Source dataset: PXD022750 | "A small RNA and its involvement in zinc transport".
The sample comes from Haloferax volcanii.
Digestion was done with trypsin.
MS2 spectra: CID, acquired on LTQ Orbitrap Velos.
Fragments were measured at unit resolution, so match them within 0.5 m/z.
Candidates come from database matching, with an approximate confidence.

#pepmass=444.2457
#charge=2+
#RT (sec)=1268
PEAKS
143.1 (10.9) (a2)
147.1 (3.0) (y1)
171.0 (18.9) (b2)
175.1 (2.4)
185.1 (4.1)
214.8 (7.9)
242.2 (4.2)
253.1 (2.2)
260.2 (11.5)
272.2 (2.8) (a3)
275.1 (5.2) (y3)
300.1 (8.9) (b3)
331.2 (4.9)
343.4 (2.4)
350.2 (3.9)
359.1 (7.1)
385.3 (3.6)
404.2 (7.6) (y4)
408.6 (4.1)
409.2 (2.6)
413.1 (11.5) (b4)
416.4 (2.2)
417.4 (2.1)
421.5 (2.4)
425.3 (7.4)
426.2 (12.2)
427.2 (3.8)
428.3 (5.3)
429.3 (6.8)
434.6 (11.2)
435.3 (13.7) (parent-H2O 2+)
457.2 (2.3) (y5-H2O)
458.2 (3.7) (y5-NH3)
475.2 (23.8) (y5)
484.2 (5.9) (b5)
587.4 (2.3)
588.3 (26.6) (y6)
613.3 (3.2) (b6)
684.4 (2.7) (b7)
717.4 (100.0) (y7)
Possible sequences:
1) AVELAEAGK: 0.99
Modified residues: none | Precursor mass error: +1.0 ppm | Share of listed intensity explained: 68% | Cleavages seen: 7 of 8